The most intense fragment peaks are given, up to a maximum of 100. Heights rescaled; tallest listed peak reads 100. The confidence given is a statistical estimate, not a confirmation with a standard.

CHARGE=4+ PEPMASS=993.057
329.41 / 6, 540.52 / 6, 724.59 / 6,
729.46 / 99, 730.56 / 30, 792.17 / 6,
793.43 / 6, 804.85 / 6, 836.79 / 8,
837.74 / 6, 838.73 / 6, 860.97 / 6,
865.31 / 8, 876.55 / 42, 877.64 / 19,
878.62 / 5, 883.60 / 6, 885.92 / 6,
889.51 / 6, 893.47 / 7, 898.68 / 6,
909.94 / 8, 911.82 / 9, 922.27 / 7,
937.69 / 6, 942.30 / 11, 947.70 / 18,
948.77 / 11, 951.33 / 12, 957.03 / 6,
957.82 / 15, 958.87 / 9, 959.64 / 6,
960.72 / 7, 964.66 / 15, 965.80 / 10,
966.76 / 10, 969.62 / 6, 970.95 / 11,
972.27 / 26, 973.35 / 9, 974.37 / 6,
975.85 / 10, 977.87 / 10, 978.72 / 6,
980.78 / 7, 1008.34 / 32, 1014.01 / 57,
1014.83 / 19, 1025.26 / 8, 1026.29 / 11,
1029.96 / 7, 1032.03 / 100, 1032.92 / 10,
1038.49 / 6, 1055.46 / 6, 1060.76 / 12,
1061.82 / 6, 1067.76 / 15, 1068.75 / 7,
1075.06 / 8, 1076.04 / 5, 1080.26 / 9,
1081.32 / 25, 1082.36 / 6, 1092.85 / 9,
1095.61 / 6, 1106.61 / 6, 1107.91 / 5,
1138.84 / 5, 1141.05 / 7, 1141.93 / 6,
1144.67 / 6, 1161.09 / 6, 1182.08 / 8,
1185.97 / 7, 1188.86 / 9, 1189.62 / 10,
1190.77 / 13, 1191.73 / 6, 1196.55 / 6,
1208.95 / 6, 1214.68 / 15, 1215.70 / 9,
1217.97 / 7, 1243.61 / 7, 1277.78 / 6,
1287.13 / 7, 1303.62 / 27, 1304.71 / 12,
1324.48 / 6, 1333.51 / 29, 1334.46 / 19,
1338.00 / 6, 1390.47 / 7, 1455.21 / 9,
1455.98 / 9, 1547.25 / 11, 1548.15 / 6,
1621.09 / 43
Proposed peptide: IQANLAINPAALLPTVALQIPGTKPVSSELAFPSSEPGR selected as M+1 (25%); or IQANLAIN[Deamidated]PAALLPTVALQIPGTKPVSSELAFPSSEPGR (20%); or IQANLAINPAALLPTVALQ[Deamidated]IPGTKPVSSELAFPSSEPGR (15%)
Neutral mass: 3968.199 Da (M+1 peak)
Peak labels for the leading candidate: 729.46 -> y7; 1014.01 -> b20²⁺; 876.55 -> y8; 730.56 -> y7+i; 1333.51 -> y26²⁺; 1303.62 -> b26²⁺; 972.27 -> y19²⁺; 877.64 -> y8+i; 947.70 -> y9; 1190.77 -> b12; 1060.76 -> y10 or b11-NH3; 1547.25 -> b31²⁺; 948.77 -> y9+i; 1189.62 -> y11; 1092.85 -> y21²⁺; 1455.21 -> b29²⁺; 329.41 -> y3; 724.59 -> b7; 1191.73 -> b12+i; 540.52 -> b5

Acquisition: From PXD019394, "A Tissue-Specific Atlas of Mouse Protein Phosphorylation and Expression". This sample is of Mus musculus origin. The peptides result from digestion with trypsin. Run on LTQ Orbitrap, fragmented with CID. Expect fragment mass errors of up to 0.5 m/z.